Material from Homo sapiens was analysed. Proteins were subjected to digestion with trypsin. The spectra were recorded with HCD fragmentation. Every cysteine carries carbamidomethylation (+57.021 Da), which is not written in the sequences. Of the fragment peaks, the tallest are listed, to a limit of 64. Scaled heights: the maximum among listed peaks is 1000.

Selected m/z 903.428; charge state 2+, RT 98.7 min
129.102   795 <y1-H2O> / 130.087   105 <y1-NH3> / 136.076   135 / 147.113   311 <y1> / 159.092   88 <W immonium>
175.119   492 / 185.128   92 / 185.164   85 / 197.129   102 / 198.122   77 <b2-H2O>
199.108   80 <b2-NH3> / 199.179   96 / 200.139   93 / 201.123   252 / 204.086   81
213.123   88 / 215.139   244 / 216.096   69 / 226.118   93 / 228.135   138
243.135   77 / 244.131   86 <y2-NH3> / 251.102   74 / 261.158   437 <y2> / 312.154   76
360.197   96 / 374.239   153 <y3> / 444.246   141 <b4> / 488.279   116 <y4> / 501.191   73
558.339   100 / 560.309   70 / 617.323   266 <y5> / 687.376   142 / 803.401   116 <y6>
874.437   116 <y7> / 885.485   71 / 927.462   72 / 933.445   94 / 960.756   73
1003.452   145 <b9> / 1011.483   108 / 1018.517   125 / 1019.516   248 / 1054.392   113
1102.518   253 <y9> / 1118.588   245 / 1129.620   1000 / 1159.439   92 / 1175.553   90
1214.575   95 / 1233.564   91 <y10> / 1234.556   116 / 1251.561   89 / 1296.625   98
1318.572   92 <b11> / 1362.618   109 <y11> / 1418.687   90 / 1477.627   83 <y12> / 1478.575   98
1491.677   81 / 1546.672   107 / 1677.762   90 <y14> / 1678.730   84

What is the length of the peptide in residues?
Residue count: 15.

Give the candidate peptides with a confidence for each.
KSIDEMNNAWENLNK
Certainty: near certain

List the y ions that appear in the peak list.
y1, y2, y3, y4, y5, y6, y7, y9, y10, y11, y12 and y14.

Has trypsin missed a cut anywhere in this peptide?
Yes; the enzyme missed 1, after K1.